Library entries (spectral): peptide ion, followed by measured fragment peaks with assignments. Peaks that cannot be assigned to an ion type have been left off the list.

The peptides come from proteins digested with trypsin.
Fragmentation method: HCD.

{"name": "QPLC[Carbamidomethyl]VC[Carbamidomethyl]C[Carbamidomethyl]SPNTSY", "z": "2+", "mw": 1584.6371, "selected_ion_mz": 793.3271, "msms": [[133.043, 54, "Imm-C(cam)"], [136.076, 75, "Imm-Y"], [182.081, 78, "y1"], [269.113, 91, "y2"], [295.141, 93, "int(PNT-H2O)"], [313.151, 92, "int(PNT)"], [322.176, 33, "b3-NH3"], [339.203, 66, "b3"], [408.101, 44, "int(C[Carbamidomethyl]C[Carbamidomethyl]S)"], [482.207, 78, "b4-NH3"], [563.246, 43, "y5-H2O"], [564.232, 58, "y5-NH3"], [598.304, 60, "b5"], [740.324, 35, "b6-H2O"], [758.331, 36, "b6"], [987.383, 100, "b8-H2O"], [1005.398, 71, "b8"], [1198.491, 33, "b10-H2O"]]}
Confidence: very high, 99%

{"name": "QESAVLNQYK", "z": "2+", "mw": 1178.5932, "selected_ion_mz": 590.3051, "msms": [[84.045, 46, "Imm-E-H2O"], [84.081, 23, "Imm-K-NH3"], [86.097, 100, "Imm-L/I"], [87.056, 10, "Imm-N"], [101.071, 36, "a1"], [102.055, 15, "Imm-E"], [129.103, 35, "y1-H2O"], [130.086, 23, "y1-NH3"], [131.081, 11, "int(SA-CO)"], [136.076, 32, "Imm-Y"], [147.113, 43, "y1"], [159.077, 13, "int(SA)"], [185.165, 45, "int(VL-CO)"], [213.160, 20, "int(VL)"], [230.114, 26, "a2"], [240.098, 20, "b2-H2O"], [241.082, 17, "b2-NH3"], [243.109, 15, "int(NQ)"], [258.109, 14, "b2"], [310.176, 31, "y2"], [328.113, 31, "b3-NH3"], [356.193, 14, "int(LNQ)"], [398.167, 14, "b4-H2O"], [399.150, 25, "b4-NH3"], [421.208, 16, "y3-NH3"], [497.236, 19, "b5-H2O"], [535.251, 10, "y4-NH3"], [552.278, 34, "y4"], [581.300, 36, "prec-H2O++"], [665.362, 52, "y5"], [764.431, 28, "y6"], [835.469, 14, "y7"], [852.420, 10, "b8-H2O"], [922.500, 30, "y8"]]}
Confidence: very high, 99%

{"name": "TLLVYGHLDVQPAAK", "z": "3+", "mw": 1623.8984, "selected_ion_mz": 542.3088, "msms": [[129.103, 10, "y1-H2O"], [130.087, 6, "y1-NH3"], [136.076, 20, "Imm-Y"], [141.102, 3, "int(PA-CO)"], [147.113, 11, "y1"], [167.093, 4, "int(GH-CO)"], [169.097, 5, "int(PA)"], [185.165, 16, "int(LV-CO)"], [187.144, 100, "a2"], [195.088, 7, "int(GH)"], [197.129, 4, "b2-H2O"], [199.181, 5, "int(LL-CO)"], [200.140, 21, "y2-H2O"], [213.160, 9, "int(LV)"], [215.139, 30, "b2"], [218.150, 11, "y2"], [227.176, 3, "int(LL)"], [228.134, 4, "int(VQ)"], [240.135, 5, "int(PAA)"], [251.150, 3, "int(HL)"], [289.187, 3, "y3"], [328.224, 4, "b3"], [358.151, 9, "int(YGH)"], [386.240, 29, "y4"], [457.219, 3, "int(VYGH)"], [489.772, 13, "y9++"], [497.274, 4, "y5-NH3"], [518.283, 8, "y10++"], [599.815, 16, "y11++"], [611.342, 5, "b11-H2O++"], [613.369, 5, "y6"], [649.349, 9, "y12++"], [705.892, 8, "y13++"], [706.393, 9, "y13++ isotope"], [728.394, 14, "y7"], [841.479, 14, "y8"], [978.538, 3, "y9"], [1035.558, 6, "y10"], [1198.616, 4, "y11"]]}
Confidence: very high, 99%

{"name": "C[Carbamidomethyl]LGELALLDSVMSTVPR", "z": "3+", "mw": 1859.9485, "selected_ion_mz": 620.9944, "msms": [[175.120, 26, "y1"], [246.127, 20, "a2"], [255.146, 38, "y2-NH3"], [272.171, 33, "y2"], [331.141, 16, "b3"], [371.191, 19, "int(GELA)"], [371.237, 16, "y3"], [559.320, 64, "y5"], [644.307, 28, "b6"], [690.362, 100, "y6"], [757.387, 35, "b7"], [789.435, 22, "y7"], [991.493, 27, "y9"]]}
Confidence: very high, 99%

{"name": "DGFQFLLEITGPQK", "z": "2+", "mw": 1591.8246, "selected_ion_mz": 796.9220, "msms": [[120.081, 100, "Imm-F"], [129.103, 6, "y1-H2O"], [130.087, 4, "y1-NH3"], [147.113, 7, "y1"], [173.056, 4, "b2"], [199.181, 8, "int(LL-CO)"], [215.140, 4, "int(IT)"], [225.123, 5, "int(LE-H2O)"], [226.118, 12, "int(PQ)"], [227.176, 7, "int(LL)"], [243.133, 5, "int(LE)"], [248.140, 5, "int(FQ-CO)"], [258.146, 6, "y2-NH3"], [276.134, 19, "int(FQ)"], [292.130, 4, "a3"], [302.115, 5, "b3-H2O"], [320.124, 25, "b3"], [333.158, 6, "int(GFQ)"], [356.218, 6, "int(LLE)"], [372.227, 24, "y3"], [429.246, 43, "y4"], [431.158, 7, "b4-NH3"], [448.183, 15, "b4"], [480.227, 4, "int(GFQF)"], [530.295, 42, "y5"], [595.253, 9, "b5"], [628.359, 6, "y11-H2O++"], [643.379, 23, "y6"], [754.417, 5, "y7-H2O"], [772.422, 30, "y7"], [885.508, 52, "y8"], [998.593, 36, "y9"], [1145.660, 28, "y10"], [1256.694, 5, "y11-NH3"]]}
Confidence: very high, 99%

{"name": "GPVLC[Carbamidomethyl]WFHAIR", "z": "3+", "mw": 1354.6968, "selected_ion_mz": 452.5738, "msms": [[110.072, 20, "Imm-H"], [120.081, 34, "Imm-F"], [127.087, 100, "a2"], [133.043, 16, "Imm-C(cam)"], [155.082, 92, "b2"], [158.093, 4, "y1-NH3"], [159.092, 20, "Imm-W"], [169.134, 18, "int(PV-CO)"], [175.119, 32, "y1"], [185.165, 21, "int(VL-CO)"], [197.128, 6, "int(PV)"], [209.103, 6, "int(HA)"], [213.160, 5, "int(VL)"], [226.155, 12, "a3"], [246.128, 7, "int(LC[Carbamidomethyl]-CO)"], [248.654, 8, "y4++"], [254.150, 14, "b3"], [274.122, 19, "int(LC[Carbamidomethyl])"], [285.135, 7, "int(FH)"], [288.203, 11, "y2"], [319.122, 21, "int(C[Carbamidomethyl]W-CO)"], [347.116, 10, "int(C[Carbamidomethyl]W)"], [356.170, 4, "int(FHA)"], [359.240, 30, "y3"], [373.191, 5, "int(VLC[Carbamidomethyl])"], [406.715, 6, "y6-NH3++"], [415.225, 7, "y6++"], [479.272, 4, "y4-NH3"], [486.733, 7, "y7-NH3++"], [494.186, 3, "int(C[Carbamidomethyl]WF)"], [495.243, 27, "y7++"], [496.301, 46, "y4"], [542.255, 3, "int(WFHA)"], [551.785, 15, "y8++"], [643.368, 47, "y5"], [829.447, 46, "y6"], [989.478, 25, "y7"]]}
Confidence: very high, 99%